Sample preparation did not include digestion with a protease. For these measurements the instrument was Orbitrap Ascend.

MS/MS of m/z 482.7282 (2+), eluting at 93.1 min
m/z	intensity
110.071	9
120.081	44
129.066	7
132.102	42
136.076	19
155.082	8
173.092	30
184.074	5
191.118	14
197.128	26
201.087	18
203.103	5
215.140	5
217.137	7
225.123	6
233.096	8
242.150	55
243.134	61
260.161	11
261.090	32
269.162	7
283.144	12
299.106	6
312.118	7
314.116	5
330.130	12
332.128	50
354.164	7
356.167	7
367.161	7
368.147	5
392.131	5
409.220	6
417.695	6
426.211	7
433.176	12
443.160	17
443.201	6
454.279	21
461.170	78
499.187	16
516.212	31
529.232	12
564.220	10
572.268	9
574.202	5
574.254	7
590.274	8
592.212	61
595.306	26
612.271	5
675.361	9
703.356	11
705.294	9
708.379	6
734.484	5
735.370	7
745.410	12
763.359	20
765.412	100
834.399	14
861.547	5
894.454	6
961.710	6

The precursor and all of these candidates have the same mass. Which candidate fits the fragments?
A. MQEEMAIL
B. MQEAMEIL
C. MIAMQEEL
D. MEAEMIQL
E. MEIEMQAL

Chosen: D (MEAEMIQL). Counting the matched b and y ions gives 1 for A, 1 for B, 1 for C, 7 for D and 2 for E.

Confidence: very strong, 99%
Peak assignments: 132.102 y1, 233.096 a2, 242.150 y2-H2O, 243.134 y2-NH3, 260.161 y2, 261.090 b2, 312.118 int. EAE-H2O, 314.116 b3-H2O, 330.130 int. EAE, 332.128 b3, 433.176 a4, 443.160 b4-H2O, 461.170 b4, 564.220 a5, 574.202 b5-H2O, 592.212 b5, 705.294 b6